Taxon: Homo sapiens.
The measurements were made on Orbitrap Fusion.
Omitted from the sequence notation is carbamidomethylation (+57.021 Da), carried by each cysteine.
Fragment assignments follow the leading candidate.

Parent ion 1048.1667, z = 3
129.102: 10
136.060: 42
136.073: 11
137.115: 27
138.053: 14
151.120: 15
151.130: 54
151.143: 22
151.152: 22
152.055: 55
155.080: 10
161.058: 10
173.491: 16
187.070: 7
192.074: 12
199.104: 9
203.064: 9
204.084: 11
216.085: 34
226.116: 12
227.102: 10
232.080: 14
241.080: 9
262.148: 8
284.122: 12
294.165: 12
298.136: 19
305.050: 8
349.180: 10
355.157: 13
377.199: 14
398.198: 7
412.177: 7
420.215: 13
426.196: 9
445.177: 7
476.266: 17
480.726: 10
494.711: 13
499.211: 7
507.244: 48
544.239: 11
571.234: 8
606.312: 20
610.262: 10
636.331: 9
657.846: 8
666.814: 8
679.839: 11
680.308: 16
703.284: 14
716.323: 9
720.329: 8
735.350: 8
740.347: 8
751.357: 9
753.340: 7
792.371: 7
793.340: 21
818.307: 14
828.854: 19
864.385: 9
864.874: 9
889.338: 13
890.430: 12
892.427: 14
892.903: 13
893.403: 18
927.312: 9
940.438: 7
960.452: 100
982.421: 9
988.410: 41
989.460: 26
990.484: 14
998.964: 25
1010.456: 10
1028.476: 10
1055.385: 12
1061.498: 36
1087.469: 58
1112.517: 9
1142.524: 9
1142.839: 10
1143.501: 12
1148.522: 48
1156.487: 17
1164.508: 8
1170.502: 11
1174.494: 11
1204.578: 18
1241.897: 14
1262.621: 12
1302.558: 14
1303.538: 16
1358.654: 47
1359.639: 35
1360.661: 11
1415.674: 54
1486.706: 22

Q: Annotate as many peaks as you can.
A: 262.148 is y2, 349.180 is y3, 420.215 is y4, 507.244 is y5, 606.312 is y6, 735.350 is y7, 960.452 is y9, 480.726 is y9(2+), 1061.498 is y10, 1148.522 is y11, 1358.654 is y13, 679.839 is y13(2+), 1415.674 is y14, 1486.706 is y15, 892.427 is y18(2+), 1028.476 is y21(2+), 294.165 is b2, 703.284 is b5, 818.307 is b6, 889.338 is b7, 445.177 is b7(2+), 988.410 is b8, 494.711 is b8(2+), 1087.469 is b9, 544.239 is b9(2+), 1174.494 is b10, 1302.558 is b11, 680.308 is b12(2+), 793.340 is b14(2+), 828.854 is b15(2+), 864.385 is b16(2+), 892.903 is b17(2+), 1204.578 is b23(2+), 377.199 is b3-H3PO4, 476.266 is b4-H3PO4, 720.329 is b6-H3PO4, 890.430 is b8-H3PO4, 1156.487 is b10-H2O, 989.460 is b19-NH3(2+), 155.080 is GP internal, 187.070 is DA internal, 199.104 is TP internal, 226.116 is PQ internal, 227.102 is PE internal, 284.122 is GPE internal, 298.136 is PEA internal, 355.157 is PQE internal, 412.177 is QGPE internal, 426.196 is PEAAG internal, 864.874 is b16(2+) M+1, 893.403 is b17(2+) M+1, 1359.639 is y13 M+1, 1360.661 is y13 M+2

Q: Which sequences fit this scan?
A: {"RHT[+79.9663]VEDAVVSQGPEAAGPLSTPQEVSASRS": "very high, 99%"}

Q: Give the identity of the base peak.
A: That's y9 at m/z 960.452, in other words the last 9 residues (PQEVSASRS), charge 1+.

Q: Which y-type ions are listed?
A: y2, y3, y4, y5, y6, y7, y9, y10, y11, y13, y14, y15, y18 and y21.

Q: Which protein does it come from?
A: Ankyrin repeat domain-containing protein 27 (ANKRD27, Q96NW4), residues 1021 to 1050.

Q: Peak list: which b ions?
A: b2, b5, b6, b7, b8, b9, b10, b11, b12, b14, b15, b16, b17 and b23.